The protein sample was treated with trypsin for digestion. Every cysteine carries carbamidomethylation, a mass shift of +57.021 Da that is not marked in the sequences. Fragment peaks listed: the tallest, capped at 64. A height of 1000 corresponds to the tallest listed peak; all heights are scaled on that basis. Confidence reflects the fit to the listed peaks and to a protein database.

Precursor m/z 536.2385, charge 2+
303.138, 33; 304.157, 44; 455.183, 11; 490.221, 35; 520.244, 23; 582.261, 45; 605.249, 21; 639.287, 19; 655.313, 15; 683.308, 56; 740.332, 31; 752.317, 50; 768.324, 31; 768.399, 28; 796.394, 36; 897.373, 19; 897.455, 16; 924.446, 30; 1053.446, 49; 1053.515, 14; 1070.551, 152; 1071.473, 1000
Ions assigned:
304.16  y2
490.22  y4
605.25  y5
752.32  y6
582.26  b4
639.29  b5
768.32  b6
897.37  b7
303.14  b2-NH3
740.33  a6
1071.47  prec
Possible identities:
* YRFDGEER, confident
Molecular formula: C46H66N14O16
Mass error: -14.6 ppm
Share of listed intensity explained: 76%
Measured neutral mass: 1070.462 Da
Order taken from the database: Y1-R2